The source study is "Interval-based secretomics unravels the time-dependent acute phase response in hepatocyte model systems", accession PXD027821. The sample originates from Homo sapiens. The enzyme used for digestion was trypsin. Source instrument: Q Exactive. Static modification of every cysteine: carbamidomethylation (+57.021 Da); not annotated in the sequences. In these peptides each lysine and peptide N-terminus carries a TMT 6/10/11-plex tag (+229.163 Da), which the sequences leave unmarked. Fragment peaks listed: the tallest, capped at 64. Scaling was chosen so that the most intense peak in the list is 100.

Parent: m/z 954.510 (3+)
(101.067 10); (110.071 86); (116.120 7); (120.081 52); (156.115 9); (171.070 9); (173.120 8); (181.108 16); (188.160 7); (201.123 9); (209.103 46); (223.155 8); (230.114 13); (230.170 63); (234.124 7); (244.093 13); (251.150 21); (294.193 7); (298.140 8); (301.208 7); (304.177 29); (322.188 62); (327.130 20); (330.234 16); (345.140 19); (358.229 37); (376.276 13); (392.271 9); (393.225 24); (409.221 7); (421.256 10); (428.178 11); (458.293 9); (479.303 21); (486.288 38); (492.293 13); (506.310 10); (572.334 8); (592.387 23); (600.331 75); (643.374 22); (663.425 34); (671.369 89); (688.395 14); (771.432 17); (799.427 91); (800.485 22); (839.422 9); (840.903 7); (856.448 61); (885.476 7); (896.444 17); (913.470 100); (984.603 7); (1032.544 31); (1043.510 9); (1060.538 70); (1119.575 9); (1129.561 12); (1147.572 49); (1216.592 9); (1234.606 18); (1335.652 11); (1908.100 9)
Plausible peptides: unidentified
Neutral mass: 2860.508 Da